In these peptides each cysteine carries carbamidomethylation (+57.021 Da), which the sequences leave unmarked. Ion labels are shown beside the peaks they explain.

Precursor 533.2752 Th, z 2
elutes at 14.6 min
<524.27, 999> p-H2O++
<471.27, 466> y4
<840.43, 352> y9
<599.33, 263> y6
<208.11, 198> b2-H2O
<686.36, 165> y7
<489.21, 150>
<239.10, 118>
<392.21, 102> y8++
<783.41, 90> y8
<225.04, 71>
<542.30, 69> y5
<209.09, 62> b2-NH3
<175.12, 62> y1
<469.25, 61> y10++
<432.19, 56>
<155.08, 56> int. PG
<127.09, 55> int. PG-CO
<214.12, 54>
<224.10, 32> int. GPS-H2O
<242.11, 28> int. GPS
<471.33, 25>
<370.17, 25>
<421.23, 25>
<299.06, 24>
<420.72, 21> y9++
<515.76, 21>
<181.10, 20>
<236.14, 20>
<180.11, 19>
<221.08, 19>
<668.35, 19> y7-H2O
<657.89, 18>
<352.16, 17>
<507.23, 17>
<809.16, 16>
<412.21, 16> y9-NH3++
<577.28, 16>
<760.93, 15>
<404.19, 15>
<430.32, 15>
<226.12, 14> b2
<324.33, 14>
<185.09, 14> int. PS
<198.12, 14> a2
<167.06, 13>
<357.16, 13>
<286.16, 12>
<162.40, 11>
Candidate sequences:
#1 QPGPSGAPAQR (very strong, 99%)
PTMs: none | Molecular formula: C44H72N16O15 | Error: -0.4 ppm | Bond coverage: 8 of 10 | From protein: Reticulophagy regulator 3 (RETREG3, Q86VR2) | Location: 415-425 | Observed mass: 1064.536 Da | Stretches of unproven order: P8-Q10

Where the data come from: Source species: Homo sapiens. Fragment ions were generated by HCD.